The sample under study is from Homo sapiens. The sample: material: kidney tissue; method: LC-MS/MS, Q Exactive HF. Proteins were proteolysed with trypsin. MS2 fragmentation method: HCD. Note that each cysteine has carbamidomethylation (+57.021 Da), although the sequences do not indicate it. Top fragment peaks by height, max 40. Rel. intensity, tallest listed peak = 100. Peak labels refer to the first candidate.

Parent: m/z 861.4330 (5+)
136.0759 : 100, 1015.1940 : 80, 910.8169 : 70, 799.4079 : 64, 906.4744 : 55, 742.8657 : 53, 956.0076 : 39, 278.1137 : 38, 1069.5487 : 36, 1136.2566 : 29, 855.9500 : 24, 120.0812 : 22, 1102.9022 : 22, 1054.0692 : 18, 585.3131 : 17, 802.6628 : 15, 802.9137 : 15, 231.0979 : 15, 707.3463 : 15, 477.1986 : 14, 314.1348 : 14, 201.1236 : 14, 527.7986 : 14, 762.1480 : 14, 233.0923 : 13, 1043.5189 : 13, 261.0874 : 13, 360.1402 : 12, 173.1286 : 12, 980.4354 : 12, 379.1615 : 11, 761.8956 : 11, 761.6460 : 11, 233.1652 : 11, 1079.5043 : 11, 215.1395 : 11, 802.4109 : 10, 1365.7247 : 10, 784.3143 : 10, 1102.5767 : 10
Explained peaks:
527.80 → y8(2+)
585.31 → y9(2+) +D
707.35 → y11(2+) +ED
742.87 → y12(2+) +A
799.41 → y13(2+) +I
855.95 → y14(2+) +L
906.47 → y15(2+) +T
956.01 → y16(2+) +V
1054.07 → y18(2+) +PV
1365.72 → y23(2+)
910.82 → y23(3+)
1015.19 → y26(3+) +PTD
1069.55 → y27(3+) +Y
1102.58 → y28(3+) +V
1136.26 → y29(3+) +T
278.11 → b2 +YN
379.16 → b3 +T
784.31 → b6 +EEF
261.09 → b2-NH3
980.44 → b8-H2O
1079.50 → b9-H2O
173.13 → internal-TV-CO
201.12 → internal-TV
215.14 → internal-IT
231.10 → internal-TE
314.13 → internal-PTD
360.14 → internal-TEE
477.20 → internal-YPTD
120.08 → Imm-F
136.08 → Imm-Y
1102.90 → y28(3+) 13C
ID: YNTEEFITVYPTDPPKDWPVVTLIAEDDRHYNIPVR
Estimated confidence: high, 90%
Next best: -
Modifications: none; Elemental formula: C198H292N48O60; Precursor mass error: +0.3 ppm; Explained intensity: 88%; Backbone bonds with an ion: 17 of 35; Species: Homo sapiens; Order taken from the database: Y1-N2, E4-F6, P11-D13, P14-W18, P19-V20, E26-D27, R29-R36